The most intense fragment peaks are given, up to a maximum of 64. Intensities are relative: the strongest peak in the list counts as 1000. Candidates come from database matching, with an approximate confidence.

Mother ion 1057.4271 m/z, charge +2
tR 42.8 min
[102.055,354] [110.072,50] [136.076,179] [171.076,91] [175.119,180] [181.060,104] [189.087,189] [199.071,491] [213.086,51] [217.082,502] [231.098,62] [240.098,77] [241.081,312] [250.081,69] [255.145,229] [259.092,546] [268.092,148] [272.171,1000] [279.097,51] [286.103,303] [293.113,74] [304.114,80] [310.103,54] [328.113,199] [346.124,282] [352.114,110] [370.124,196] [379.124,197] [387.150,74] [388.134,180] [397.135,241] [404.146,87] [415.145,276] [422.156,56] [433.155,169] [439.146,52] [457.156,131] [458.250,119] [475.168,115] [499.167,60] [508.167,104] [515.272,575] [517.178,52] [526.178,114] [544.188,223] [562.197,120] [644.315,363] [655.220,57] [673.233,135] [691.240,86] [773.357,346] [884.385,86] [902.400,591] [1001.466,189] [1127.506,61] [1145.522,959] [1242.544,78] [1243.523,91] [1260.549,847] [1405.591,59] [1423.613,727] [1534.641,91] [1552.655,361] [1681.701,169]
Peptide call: ESSEEEYDSGVEEEGWPR (confidence 99%)
Modifications: none
Formula: C88H124N22O39
Calculated mass: 2112.8396 Da
Precursor error: +0.0 ppm
Cleavages seen: 15 of 17
Organism: Homo sapiens
Peak annotations: y2 at 272.171; y10 at 1145.522; y11 at 1260.549; y12 at 1423.613; y7 at 902.400; y4 at 515.272; int EE at 259.092; b2 at 217.082; b2-H2O at 199.071; y5 at 644.315; y13 at 1552.655; a1 at 102.055; y6 at 773.357; int EE-H2O at 241.081; b3-H2O at 286.103; int SEE at 346.124; b4-H2O at 415.145; y2-NH3 at 255.145; b5-H2O at 544.188; int SEE-H2O at 328.113; int EEE-H2O at 370.124; y8 at 1001.466; a2 at 189.087; y1 at 175.119; int EEE at 388.134; imm(Y) at 136.076; y14 at 1681.701; b4 at 433.155; b6-H2O at 673.233; b5 at 562.197; y3 at 458.250; int SEEE at 475.168; y11-NH3 at 1243.523; y13-H2O at 1534.641; int EEY-H2O at 404.146; b6 at 691.240; y7-H2O at 884.385; b3 at 304.114; y11-H2O at 1242.544; int EY at 293.113; int EE-CO at 231.098; y10-H2O at 1127.506; y12-H2O at 1405.591; int EEY at 422.156; int YD at 279.097

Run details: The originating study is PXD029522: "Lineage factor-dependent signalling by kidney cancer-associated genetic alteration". The sample is from Homo sapiens. Conditions of this sample: material: cells; health: clear cell renal cell carcinoma; treatment: anti-HIF2A pull-down. The sample was digested using trypsin. Fragmentation: HCD; instrument: Q Exactive.